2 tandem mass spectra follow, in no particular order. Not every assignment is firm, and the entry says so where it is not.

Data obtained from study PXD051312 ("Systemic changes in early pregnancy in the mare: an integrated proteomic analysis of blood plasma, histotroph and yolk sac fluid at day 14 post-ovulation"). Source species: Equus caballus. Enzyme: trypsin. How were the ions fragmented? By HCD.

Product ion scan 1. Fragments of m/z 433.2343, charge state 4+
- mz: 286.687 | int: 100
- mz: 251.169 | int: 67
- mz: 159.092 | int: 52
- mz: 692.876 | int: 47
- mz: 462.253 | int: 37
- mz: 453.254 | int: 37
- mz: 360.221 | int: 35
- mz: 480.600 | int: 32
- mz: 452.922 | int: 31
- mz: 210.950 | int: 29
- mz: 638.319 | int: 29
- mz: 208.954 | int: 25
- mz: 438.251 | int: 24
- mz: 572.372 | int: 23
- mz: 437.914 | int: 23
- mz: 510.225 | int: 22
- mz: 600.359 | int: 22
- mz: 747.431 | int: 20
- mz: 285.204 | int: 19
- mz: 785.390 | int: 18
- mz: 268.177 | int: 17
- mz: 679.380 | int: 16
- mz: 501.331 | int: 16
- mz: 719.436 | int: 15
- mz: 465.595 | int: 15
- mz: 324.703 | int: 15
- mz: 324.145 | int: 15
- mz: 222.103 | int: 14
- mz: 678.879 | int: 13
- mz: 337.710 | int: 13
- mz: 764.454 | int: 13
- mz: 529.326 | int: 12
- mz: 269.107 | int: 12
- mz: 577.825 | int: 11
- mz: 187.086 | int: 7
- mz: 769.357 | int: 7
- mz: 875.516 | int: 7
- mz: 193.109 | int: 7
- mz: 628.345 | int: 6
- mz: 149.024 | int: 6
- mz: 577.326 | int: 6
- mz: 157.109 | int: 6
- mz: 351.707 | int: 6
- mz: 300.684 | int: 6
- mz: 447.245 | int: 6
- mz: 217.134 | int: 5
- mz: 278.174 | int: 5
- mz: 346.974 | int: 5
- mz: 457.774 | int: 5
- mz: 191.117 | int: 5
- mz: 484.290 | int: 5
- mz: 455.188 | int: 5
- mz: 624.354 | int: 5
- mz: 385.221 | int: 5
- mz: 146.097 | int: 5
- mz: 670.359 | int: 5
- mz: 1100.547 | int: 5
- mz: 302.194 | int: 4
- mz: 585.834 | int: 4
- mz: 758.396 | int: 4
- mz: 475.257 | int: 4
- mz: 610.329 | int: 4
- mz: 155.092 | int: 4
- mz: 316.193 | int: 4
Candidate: no peptide assigned

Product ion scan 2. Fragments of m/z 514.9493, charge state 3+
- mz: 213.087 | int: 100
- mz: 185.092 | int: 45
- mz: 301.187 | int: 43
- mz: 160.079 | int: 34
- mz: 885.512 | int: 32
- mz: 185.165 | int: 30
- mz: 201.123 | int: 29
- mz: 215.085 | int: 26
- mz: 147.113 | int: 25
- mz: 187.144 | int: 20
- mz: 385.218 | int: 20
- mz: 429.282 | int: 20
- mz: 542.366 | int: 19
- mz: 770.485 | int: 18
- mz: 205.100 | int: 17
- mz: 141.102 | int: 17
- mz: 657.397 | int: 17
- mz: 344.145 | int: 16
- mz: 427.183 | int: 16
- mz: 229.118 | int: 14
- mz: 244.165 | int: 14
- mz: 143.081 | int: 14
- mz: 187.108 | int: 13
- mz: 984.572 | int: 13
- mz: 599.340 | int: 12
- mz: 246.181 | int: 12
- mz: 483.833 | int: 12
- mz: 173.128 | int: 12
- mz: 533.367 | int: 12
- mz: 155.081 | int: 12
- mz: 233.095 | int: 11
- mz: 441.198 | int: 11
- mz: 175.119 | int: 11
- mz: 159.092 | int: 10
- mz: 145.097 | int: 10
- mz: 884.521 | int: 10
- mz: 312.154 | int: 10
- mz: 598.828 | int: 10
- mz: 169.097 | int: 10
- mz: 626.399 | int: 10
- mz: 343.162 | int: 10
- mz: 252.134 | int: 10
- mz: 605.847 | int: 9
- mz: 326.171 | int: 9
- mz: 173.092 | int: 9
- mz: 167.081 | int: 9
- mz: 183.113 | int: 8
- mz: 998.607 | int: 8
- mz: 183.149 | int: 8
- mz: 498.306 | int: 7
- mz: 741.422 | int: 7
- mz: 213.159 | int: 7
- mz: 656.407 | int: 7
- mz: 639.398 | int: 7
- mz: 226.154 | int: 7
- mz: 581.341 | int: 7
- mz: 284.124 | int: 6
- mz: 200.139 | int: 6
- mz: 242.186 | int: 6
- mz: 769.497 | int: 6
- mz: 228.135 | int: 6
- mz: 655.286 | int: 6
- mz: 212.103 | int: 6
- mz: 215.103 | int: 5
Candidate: MTLPDVDLDLKGPK picked at isotope +1
Chance of being right: 98%
Close rivals: none in contention
Fragment matches:
147.113 → y1
205.100 → a2
215.085 → b2-18
226.154 → y2-18
233.095 → b2
244.165 → y2
301.187 → y3
312.154 → internal PDV
326.171 → internal LPD
344.145 → internal DLD
427.183 → internal PDVD
429.282 → y4
542.366 → y5
598.828 → y11^2+
657.397 → y6
885.512 → y8
984.572 → y9